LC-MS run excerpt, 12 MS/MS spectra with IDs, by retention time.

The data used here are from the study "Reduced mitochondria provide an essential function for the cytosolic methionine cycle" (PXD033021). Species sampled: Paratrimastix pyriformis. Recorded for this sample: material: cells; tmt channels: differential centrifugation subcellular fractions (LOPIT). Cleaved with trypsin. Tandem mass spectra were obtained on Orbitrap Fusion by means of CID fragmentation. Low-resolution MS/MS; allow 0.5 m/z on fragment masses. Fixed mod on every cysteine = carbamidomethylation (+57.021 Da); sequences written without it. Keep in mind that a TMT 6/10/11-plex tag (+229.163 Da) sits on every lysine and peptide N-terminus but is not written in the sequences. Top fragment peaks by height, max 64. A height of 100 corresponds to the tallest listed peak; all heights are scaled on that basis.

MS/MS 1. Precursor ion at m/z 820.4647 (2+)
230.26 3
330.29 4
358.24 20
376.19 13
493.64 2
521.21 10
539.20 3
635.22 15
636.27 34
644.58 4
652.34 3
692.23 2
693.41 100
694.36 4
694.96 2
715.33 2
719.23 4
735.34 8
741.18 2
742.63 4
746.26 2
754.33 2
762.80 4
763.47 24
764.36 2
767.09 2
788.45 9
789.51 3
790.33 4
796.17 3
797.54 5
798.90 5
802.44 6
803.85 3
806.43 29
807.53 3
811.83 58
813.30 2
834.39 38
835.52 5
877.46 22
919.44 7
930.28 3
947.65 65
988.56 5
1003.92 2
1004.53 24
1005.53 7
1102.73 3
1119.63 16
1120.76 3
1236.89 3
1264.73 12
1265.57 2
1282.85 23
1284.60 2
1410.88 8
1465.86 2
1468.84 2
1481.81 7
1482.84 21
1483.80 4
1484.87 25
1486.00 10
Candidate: QYNQAIGPYK 99%
Calculated monoisotopic mass: 1638.9135 Da | Cleavages seen: 9 of 9 | Precursor neutral mass: 1638.915 Da | Residues whose order the peaks leave open: none
Peak annotations: y1 at 376.19; y2 at 539.20; y3 at 636.27; y4 at 693.41; y5 at 806.43; y6 at 877.46; y8 at 1119.63; y9 at 1282.85; b1 at 358.24; b2 at 521.21; b3 at 635.22; b4 at 763.47; b5 at 834.39; b6 at 947.65; b7 at 1004.53; b9 at 1264.73; y5-H2O at 788.45; y7-NH3 at 988.56; y8-NH3 at 1102.73; b4-NH3 at 746.26; a1 at 330.29; a4 at 735.34; a6 at 919.44; p-H2O++ at 811.83; y4 13C at 694.36; b4 13C at 764.36; y5 13C at 807.53; b5 13C at 835.52; y8 13C at 1120.76

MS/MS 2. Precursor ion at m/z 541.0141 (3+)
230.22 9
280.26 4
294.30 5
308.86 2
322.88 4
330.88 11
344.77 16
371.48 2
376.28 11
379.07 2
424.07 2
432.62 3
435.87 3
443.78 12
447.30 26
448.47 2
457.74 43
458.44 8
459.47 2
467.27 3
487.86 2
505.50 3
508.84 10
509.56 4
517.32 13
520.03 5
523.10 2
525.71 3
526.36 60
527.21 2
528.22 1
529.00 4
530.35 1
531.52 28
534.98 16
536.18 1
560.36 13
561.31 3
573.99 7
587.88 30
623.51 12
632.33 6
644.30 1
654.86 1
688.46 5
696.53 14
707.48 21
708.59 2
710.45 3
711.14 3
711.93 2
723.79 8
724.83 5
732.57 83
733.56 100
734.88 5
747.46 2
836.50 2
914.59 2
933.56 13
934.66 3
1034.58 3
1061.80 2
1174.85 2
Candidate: KTPEFLAK 99%
Calculated monoisotopic mass: 1620.0219 Da | Cleavages seen: 7 of 7 | Taxon: Paratrimastix pyriformis | Precursor neutral mass: 1620.020 Da | Residues whose order the peaks leave open: none
Peak annotations: y1 at 376.28; y2 at 447.30; y3 at 560.36; y4 at 707.48; y5 at 836.50; y6 at 933.56; y6++ at 467.27; y7 at 1034.58; b1++ at 294.30; b2 at 688.46; b2++ at 344.77; b4 at 914.59; b4++ at 457.74; b5++ at 531.52; b6++ at 587.88; b7++ at 623.51; y7-H2O++ at 508.84; p-H2O+++ at 534.98; y2 13C at 448.47; y3 13C at 561.31; y4 13C at 708.59; y6 13C at 934.66

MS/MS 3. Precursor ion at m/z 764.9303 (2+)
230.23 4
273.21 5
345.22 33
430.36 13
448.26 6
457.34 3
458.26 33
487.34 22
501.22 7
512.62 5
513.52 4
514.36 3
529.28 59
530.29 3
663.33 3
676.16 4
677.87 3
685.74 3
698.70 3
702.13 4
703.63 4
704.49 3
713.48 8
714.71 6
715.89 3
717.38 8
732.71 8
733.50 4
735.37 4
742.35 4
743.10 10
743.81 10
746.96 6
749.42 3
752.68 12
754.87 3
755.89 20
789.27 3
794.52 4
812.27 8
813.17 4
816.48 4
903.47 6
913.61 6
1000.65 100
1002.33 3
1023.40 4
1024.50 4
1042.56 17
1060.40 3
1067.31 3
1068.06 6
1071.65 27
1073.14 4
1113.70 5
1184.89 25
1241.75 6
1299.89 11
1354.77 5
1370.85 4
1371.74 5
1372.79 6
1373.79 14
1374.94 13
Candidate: N[Deamidated]LAPSVTEAQLR 99%
Calculated monoisotopic mass: 1527.8460 Da | Cleavages seen: 11 of 11 | Taxon: Paratrimastix pyriformis | Precursor neutral mass: 1527.846 Da | Residues whose order the peaks leave open: none
Peak annotations: y4 at 487.34; y6 at 717.38; y7 at 816.48; y8 at 903.47; y9 at 1000.65; y10 at 1071.65; y11 at 1184.89; b1 at 345.22; b2 at 458.26; b3 at 529.28; b5 at 713.48; b7 at 913.61; b8 at 1042.56; b9 at 1113.70; b10 at 1241.75; b11 at 1354.77; b6-H2O at 794.52; b8-H2O at 1024.50; a2 at 430.36; p-H2O++ at 755.89; b3 13C at 530.29

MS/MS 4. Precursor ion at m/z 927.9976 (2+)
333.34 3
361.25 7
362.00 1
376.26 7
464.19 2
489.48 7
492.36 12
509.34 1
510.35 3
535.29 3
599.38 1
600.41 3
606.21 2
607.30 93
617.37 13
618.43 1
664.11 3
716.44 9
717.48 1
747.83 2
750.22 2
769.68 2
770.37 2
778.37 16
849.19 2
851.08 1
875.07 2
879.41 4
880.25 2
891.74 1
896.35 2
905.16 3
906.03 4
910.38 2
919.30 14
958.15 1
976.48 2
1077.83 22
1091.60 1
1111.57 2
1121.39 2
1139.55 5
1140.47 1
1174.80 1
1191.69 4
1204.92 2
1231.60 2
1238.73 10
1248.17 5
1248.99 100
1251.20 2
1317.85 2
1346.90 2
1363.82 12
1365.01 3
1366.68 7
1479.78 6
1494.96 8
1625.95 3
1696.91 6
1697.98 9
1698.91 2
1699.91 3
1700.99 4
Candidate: MMN[Deamidated]GNPTYVQLK 98%
Calculated monoisotopic mass: 1853.9785 Da | Cleavages seen: 10 of 11 | Taxon: Paratrimastix pyriformis | Precursor neutral mass: 1853.981 Da | Residues whose order the peaks leave open: P6-T7
Peak annotations: y1 at 376.26; y2 at 489.48; y3 at 617.37; y4 at 716.44; y5 at 879.41; y7 at 1077.83; y8 at 1191.69; y9 at 1248.99; y10 at 1363.82; y11 at 1494.96; b1 at 361.25; b2 at 492.36; b3 at 607.30; b4 at 664.11; b5 at 778.37; b7 at 976.48; b8 at 1139.55; b9 at 1238.73; b10 at 1366.68; b11 at 1479.78; y3-NH3 at 600.41; y9-NH3 at 1231.60; a1 at 333.34; a5 at 750.22; p-H2O++ at 919.30; y3 13C at 618.43; y4 13C at 717.48; y5 13C at 880.25; b8 13C at 1140.47; y10 13C at 1365.01

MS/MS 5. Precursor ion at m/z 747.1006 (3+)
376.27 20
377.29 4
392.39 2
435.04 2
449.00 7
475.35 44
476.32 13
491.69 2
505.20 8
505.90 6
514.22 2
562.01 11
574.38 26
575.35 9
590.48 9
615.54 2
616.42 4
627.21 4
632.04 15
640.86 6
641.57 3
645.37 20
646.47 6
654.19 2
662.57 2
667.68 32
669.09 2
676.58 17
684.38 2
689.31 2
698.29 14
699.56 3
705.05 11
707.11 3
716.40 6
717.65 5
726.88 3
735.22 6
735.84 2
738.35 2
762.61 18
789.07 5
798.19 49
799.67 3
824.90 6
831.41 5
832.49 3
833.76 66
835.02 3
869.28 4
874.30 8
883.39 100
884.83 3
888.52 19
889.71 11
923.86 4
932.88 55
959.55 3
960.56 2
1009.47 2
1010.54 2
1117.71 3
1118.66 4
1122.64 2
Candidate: FHPDGLILGTAGDAAVVK 99%
Calculated monoisotopic mass: 2238.2778 Da | Cleavages seen: 12 of 17 | Taxon: Paratrimastix pyriformis | Precursor neutral mass: 2238.280 Da | Residues whose order the peaks leave open: F1-H2, P3-I7
Peak annotations: y1 at 376.27; y2 at 475.35; y3 at 574.38; y4 at 645.37; y5 at 716.40; y6 at 831.41; y7 at 888.52; y8 at 959.55; y10 at 1117.71; b2 at 514.22; b7 at 1009.47; b8 at 1122.64; b8++ at 562.01; b9++ at 590.48; b10++ at 640.86; b11++ at 676.58; b12++ at 705.05; b13++ at 762.61; b14++ at 798.19; b15++ at 833.76; b16++ at 883.39; b17++ at 932.88; b10-H2O++ at 632.04; y2 13C at 476.32; y3 13C at 575.35; y4 13C at 646.47; y6 13C at 832.49; y7 13C at 889.71; y8 13C at 960.56

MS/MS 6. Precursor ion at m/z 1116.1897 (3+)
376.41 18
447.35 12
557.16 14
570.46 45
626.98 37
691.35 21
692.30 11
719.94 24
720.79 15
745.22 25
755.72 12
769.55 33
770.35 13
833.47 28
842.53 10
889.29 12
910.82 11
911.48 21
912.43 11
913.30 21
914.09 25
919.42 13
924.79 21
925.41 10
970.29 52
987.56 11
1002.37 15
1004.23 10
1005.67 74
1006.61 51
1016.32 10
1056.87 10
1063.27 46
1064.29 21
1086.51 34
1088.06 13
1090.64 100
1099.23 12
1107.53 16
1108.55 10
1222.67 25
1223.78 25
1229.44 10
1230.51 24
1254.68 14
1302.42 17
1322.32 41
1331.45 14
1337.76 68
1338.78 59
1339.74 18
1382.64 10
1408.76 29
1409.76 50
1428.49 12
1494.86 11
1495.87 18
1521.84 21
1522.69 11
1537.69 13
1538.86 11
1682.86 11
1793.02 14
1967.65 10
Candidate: ECPEPCHIEGVQCLAN[Deamidated]DFAAMQALVTR 95%
Calculated monoisotopic mass: 3345.5453 Da | Cleavages seen: 17 of 26 | Taxon: Paratrimastix pyriformis | Precursor neutral mass: 3345.547 Da | Residues whose order the peaks leave open: C2-P3, F18-A19, A20-R27
Peak annotations: y8 at 889.29; y10 at 1107.53; y11 at 1222.67; y12 at 1337.76; y13 at 1408.76; y14 at 1521.84; y24+++ at 911.48; y26++ at 1494.86; b4 at 745.22; b5 at 842.53; b6 at 1002.37; b7++ at 570.46; b8++ at 626.98; b9++ at 691.35; b10++ at 719.94; b11 at 1537.69; b11++ at 769.55; b12++ at 833.47; b13++ at 913.30; b14++ at 970.29; b15++ at 1005.67; b16++ at 1063.27; b19++ at 1229.44; y10-NH3 at 1090.64; y10 13C at 1108.55; y12 13C at 1338.78; y14 13C at 1522.69; b11 13C at 1538.86

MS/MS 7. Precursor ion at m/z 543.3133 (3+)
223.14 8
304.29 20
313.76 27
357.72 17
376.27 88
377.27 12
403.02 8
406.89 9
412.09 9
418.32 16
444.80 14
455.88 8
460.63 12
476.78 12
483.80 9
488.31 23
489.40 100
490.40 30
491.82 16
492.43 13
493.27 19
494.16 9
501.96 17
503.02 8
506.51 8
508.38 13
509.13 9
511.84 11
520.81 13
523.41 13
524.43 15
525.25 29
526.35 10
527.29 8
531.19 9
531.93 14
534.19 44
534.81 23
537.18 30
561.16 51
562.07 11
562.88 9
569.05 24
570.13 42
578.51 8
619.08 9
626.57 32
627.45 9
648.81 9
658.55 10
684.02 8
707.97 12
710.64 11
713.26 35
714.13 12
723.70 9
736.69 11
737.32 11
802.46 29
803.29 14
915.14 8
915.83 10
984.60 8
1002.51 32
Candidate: FN[Deamidated]YFLSHLK 98%
Calculated monoisotopic mass: 1626.9176 Da | Cleavages seen: 6 of 8 | Taxon: Paratrimastix pyriformis | Precursor neutral mass: 1626.918 Da | Residues whose order the peaks leave open: F1-N2, Y3-F4
Peak annotations: y1 at 376.27; y2 at 489.40; y4 at 713.26; y7++ at 569.05; b4 at 802.46; b6 at 1002.51; b6++ at 501.96; b7++ at 570.13; y8++ or y3 at 626.57; y2 13C at 490.40; y4 13C at 714.13; b4 13C at 803.29

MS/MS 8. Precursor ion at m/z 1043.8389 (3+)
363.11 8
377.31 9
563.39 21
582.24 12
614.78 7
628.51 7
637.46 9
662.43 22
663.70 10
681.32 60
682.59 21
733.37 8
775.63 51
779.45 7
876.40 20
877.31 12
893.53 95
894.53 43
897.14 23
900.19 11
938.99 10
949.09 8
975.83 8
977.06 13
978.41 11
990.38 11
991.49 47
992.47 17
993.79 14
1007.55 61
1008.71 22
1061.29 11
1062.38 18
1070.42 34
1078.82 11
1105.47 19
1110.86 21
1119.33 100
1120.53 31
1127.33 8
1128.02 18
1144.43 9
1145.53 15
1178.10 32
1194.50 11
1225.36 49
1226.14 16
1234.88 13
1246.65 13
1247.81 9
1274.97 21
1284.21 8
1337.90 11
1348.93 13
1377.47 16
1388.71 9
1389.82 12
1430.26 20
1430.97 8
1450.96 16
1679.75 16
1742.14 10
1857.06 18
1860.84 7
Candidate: FWVLTN[Deamidated]SVCLYQDEHNPDVFYPR 95%
Calculated monoisotopic mass: 3128.4905 Da | Cleavages seen: 16 of 22 | Taxon: Paratrimastix pyriformis | Precursor neutral mass: 3128.495 Da | Residues whose order the peaks leave open: T5-N6, Y11-Q12, P17-D18, F20-R23
Peak annotations: y4 at 582.24; y5 at 681.32; y7 at 893.53; y8 at 1007.55; y9 at 1144.43; y10++ at 637.46; y11 at 1388.71; y13 at 1679.75; y14++ at 897.14; y15++ at 977.06; y17++ at 1070.42; y19++ at 1178.10; y20++ at 1234.88; y21++ at 1284.21; y22++ at 1377.47; b1 at 377.31; b2 at 563.39; b3 at 662.43; b4 at 775.63; b6 at 991.49; b7 at 1078.82; b9 at 1337.90; b10 at 1450.96; b12 at 1742.14; b13 at 1857.06; b14++ at 993.79; b15++ at 1062.38; b16++ at 1119.33; b18++ at 1225.36; b19++ at 1274.97; y6-NH3 at 779.45; y10-H2O++ at 628.51; b5 or y7-NH3 at 876.40; y7 13C at 894.53; b6 13C at 992.47; y8 13C at 1008.71

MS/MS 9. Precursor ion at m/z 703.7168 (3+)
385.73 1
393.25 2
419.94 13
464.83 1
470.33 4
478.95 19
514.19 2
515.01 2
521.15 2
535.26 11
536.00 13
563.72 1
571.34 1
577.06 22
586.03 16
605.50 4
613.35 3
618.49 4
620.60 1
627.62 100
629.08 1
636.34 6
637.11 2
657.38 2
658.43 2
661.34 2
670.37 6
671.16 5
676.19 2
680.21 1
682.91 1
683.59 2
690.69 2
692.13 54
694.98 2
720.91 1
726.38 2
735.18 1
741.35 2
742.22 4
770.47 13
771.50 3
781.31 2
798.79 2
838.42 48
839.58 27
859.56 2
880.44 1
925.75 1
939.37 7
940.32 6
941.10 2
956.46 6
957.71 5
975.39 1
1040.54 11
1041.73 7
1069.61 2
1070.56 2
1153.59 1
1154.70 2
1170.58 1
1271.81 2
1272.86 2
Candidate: AAN[Deamidated]GLLWITTPAGGYFAR 90%
Calculated monoisotopic mass: 2108.1258 Da | Cleavages seen: 8 of 17 | Taxon: Paratrimastix pyriformis | Precursor neutral mass: 2108.129 Da | Residues whose order the peaks leave open: A1-L5, A12-G13, G14-R18
Peak annotations: y5 at 613.35; y7 at 741.35; y8 at 838.42; y8++ at 419.94; y9 at 939.37; y10 at 1040.54; b5 at 657.38; b6 at 770.47; b7 at 956.46; b7++ at 478.95; b8++ at 535.26; b9++ at 586.03; b10 at 1271.81; b10++ at 636.34; b10-H2O++ at 627.62; b9-H2O++ or y11++ at 577.06; b6 13C at 771.50; y8 13C at 839.58; y10 13C at 1041.73; b10 13C at 1272.86

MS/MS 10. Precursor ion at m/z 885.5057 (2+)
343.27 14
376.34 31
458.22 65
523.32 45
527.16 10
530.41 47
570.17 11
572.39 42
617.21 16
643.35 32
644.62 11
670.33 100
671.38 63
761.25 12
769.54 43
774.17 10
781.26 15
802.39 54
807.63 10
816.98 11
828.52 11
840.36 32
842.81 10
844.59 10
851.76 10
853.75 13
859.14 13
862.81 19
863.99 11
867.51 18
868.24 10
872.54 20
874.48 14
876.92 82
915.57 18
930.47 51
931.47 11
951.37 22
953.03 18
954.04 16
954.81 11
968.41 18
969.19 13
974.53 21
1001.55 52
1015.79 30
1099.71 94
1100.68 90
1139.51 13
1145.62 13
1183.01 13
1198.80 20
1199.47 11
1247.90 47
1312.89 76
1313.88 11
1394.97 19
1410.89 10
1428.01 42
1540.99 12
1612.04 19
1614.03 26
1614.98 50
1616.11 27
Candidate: IN[Deamidated]NVMQAVFFK 90%; INN[Deamidated]VMQAVFFK 5%
Localization is not certain.
Calculated monoisotopic mass: 1768.9952 Da | Cleavages seen: 10 of 10 | Taxon: Paratrimastix pyriformis | Precursor neutral mass: 1768.997 Da | Residues whose order the peaks leave open: none
Peak annotations (first sequence): y1 at 376.34; y2 at 523.32; y3 at 670.33; y4 at 769.54; y5 at 840.36; y6 at 968.41; y7 at 1099.71; y8 at 1198.80; y9 at 1312.89; y10 at 1428.01; b1 at 343.27; b2 at 458.22; b3 at 572.39; b5 at 802.39; b6 at 930.47; b7 at 1001.55; b9 at 1247.90; b10 at 1394.97; a4 at 643.35; p-H2O++ at 876.92; b6 13C at 931.47; y9 13C at 1313.88

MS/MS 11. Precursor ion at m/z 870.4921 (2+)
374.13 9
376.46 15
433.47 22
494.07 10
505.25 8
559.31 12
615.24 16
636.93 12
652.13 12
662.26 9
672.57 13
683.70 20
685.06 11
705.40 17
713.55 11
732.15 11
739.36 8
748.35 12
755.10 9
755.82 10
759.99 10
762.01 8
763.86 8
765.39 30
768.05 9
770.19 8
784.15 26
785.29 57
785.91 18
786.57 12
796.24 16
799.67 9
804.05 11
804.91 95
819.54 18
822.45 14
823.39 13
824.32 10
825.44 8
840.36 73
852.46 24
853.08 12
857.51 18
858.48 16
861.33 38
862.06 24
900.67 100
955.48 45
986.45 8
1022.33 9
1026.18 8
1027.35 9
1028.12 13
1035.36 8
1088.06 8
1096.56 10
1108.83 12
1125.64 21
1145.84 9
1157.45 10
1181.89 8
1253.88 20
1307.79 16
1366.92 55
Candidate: TLDILDPQQINQL 99%
Calculated monoisotopic mass: 1738.9668 Da | Cleavages seen: 7 of 12 | Taxon: Paratrimastix pyriformis | Precursor neutral mass: 1738.970 Da | Residues whose order the peaks leave open: T1-D3, P7-Q8, N11-L13
Peak annotations: y3 at 374.13; y5 at 615.24; y7 at 840.36; y8 at 955.48; y10 at 1181.89; b3 at 559.31; b4 at 672.57; b5 at 785.29; b6 at 900.67; b8 at 1125.64; b9 at 1253.88; b10 at 1366.92; p-H2O++ at 861.33

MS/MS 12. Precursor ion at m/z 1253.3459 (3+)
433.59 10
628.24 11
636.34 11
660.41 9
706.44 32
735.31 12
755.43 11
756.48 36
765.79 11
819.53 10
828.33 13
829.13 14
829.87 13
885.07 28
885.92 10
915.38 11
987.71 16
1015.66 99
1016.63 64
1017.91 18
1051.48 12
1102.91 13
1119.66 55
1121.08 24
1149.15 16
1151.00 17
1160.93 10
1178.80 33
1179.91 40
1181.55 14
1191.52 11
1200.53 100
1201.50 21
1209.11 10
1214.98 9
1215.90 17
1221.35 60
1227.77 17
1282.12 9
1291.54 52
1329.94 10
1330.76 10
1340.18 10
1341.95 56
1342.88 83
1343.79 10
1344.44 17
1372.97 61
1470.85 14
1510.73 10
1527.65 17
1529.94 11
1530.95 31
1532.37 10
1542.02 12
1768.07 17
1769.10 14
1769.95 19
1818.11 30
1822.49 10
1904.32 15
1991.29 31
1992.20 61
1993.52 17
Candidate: IGQ[Deamidated]VSISGFPLTVSSLSSPETVYYPVLSADGK 85%
Calculated monoisotopic mass: 3757.0119 Da | Cleavages seen: 12 of 31 | Taxon: Paratrimastix pyriformis | Precursor neutral mass: 3757.016 Da | Residues whose order the peaks leave open: I1-F9, P10-L11, T12-V13, S14-S17, P19-E20, T21-V22, P25-V26, S28-D30, G31-K32
Peak annotations: y2 at 433.59; y5 at 706.44; y6 at 819.53; y8 at 1015.66; y9 at 1178.80; y10 at 1341.95; y12 at 1542.02; y14 at 1768.07; b9 at 1119.66; b11 at 1329.94; b13 at 1529.94; b17 at 1904.32; b18 at 1991.29; b22++ at 1209.11; b21-H2O++ at 1151.00; b22-H2O++ at 1200.53; y8 13C at 1016.63; b11 13C at 1330.76; y14 13C at 1769.10